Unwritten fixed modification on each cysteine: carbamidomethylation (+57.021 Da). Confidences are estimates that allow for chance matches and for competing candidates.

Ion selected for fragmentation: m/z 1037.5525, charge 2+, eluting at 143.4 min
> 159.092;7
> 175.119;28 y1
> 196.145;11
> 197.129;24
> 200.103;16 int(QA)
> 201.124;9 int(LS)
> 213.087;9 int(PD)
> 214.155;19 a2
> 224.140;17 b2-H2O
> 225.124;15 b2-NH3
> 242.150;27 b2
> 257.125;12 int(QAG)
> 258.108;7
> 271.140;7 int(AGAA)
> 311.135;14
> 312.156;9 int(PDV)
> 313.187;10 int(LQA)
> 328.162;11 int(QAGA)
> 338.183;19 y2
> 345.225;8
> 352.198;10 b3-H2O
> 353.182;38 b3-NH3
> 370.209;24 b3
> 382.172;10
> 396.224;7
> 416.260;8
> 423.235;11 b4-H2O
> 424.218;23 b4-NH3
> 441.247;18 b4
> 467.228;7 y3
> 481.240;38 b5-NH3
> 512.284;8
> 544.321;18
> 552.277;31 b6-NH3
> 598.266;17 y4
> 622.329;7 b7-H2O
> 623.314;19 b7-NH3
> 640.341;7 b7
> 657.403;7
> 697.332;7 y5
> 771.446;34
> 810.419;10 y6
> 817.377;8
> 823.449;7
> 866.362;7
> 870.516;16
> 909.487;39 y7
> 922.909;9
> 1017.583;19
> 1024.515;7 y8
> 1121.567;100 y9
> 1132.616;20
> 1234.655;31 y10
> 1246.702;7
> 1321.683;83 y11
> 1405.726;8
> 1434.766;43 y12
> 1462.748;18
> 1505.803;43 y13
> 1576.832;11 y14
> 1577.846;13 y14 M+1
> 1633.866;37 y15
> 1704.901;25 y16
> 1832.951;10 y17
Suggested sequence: QLQAGAALSLPDVLVMEYR, 99%
Modified residues: none; Precursor mass error: -1.2 ppm; Intensity explained: 76%; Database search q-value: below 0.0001; Precursor neutral mass: 2073.090 Da

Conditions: The sample was prepared from Dicentrarchus labrax. Digestion of the proteins employed trypsin. The spectra were recorded on Q Exactive.